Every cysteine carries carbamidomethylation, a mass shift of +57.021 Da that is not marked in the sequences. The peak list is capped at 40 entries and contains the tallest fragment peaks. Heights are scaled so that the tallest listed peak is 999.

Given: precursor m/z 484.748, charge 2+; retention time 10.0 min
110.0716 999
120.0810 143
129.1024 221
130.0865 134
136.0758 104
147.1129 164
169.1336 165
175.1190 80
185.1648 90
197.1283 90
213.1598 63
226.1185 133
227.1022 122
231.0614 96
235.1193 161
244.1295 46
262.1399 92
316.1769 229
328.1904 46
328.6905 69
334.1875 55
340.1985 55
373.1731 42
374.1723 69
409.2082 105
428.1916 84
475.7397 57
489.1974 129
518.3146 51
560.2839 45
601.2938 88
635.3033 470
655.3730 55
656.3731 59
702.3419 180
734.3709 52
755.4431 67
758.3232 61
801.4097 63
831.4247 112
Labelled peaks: {"110.07": "imm. H", "120.08": "imm. F", "129.10": "y1-H2O", "130.09": "y1-NH3", "147.11": "y1", "169.13": "internal PV-CO", "197.13": "internal PV", "227.10": "internal PE", "235.12": "b2", "244.13": "y2-H2O", "262.14": "y2", "316.18": "b3-H2O", "334.19": "b3", "374.17": "internal PEF", "409.21": "y3", "475.74": "precursor-H2O(2+)", "489.20": "internal PEFD", "560.28": "b5", "635.30": "y5", "734.37": "y6", "831.42": "y7"}
Possible identities:
* HPVPEFDK: high
Modified residues: none; Molecular formula: C45H65N11O13; Calculated monoisotopic mass: 967.4763 Da; Share of listed intensity explained: 71%; Backbone bonds with an ion: 6 of 7; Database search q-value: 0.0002; Protein match: tRNA(Thr) (cytosine(32)-N(3))-methyltransferase (ABP140, Q08641); Location: 381-388

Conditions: Sampled organism(s): Saccharomyces cerevisiae. Conditions of this sample: material: affinity-purified protein complexes from cell lysate; medium: YPD rich medium; time: grown to OD600 1.0; extract: anti-FLAG or IgG bead affinity purification, on-bead trypsin digest. Protease for the digest: trypsin. Note that the data were acquired on Q Exactive HF with HCD fragmentation.